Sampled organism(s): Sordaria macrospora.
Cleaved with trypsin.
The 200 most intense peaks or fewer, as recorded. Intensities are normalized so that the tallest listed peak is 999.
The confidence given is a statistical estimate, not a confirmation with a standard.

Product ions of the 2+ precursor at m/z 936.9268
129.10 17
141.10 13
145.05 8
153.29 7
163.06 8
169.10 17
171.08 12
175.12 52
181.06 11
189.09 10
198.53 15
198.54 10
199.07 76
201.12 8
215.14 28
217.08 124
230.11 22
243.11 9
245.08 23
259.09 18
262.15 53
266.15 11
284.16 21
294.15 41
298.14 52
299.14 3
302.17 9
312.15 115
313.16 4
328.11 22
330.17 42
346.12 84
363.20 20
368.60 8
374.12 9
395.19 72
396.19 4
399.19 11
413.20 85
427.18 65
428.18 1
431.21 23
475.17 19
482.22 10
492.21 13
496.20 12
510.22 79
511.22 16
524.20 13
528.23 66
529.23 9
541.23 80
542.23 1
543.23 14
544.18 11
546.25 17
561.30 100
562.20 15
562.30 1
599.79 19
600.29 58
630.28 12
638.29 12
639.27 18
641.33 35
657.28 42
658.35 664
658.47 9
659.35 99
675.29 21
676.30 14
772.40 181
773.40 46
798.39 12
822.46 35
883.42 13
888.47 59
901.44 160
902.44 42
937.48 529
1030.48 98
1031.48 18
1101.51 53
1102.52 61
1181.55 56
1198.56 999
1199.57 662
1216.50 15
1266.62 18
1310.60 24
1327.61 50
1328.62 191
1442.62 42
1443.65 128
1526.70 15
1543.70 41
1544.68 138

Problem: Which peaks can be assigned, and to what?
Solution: 141.10 = PA-CO internal, 169.10 = PA internal, 175.12 = y1, 189.09 = a2, 199.07 = b2-H2O, 201.12 = SI internal, 215.14 = IT internal, 217.08 = b2, 245.08 = DE internal, 259.09 = EE internal, 262.15 = y2, 298.14 = EPA internal, 299.14 = EPA internal isotope, 302.17 = a3, 312.15 = b3-H2O, 313.16 = b3-H2O isotope, 328.11 = TDE-H2O internal, 330.17 = b3, 346.12 = TDE internal, 363.20 = y3, 413.20 = b4-H2O, 427.18 = EPAE internal, 428.18 = EPAE internal isotope, 431.21 = b4, 528.23 = b5-H2O, 541.23 = PAEEN internal, 542.23 = PAEEN internal isotope, 546.25 = b5, 561.30 = y5, 562.30 = y5 isotope, 599.79 = y11^2+, 641.33 = y6-NH3, 657.28 = b6-H2O, 658.35 = y6, 659.35 = y6 isotope, 675.29 = b6, 676.30 = b6 isotope, 772.40 = y7, 773.40 = y7 isotope, 883.42 = y8-H2O, 901.44 = y8, 902.44 = y8 isotope, 1030.48 = y9, 1031.48 = y9 isotope, 1101.51 = y10, 1102.52 = y10 isotope, 1181.55 = y11-NH3, 1198.56 = y11, 1199.57 = y11 isotope, 1310.60 = y12-NH3, 1327.61 = y12, 1442.62 = y13, 1543.70 = y14

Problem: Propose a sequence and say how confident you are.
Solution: ESITDEPAEENPPTTSR
Confidence: very strong

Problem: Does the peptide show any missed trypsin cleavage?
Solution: No missed sites.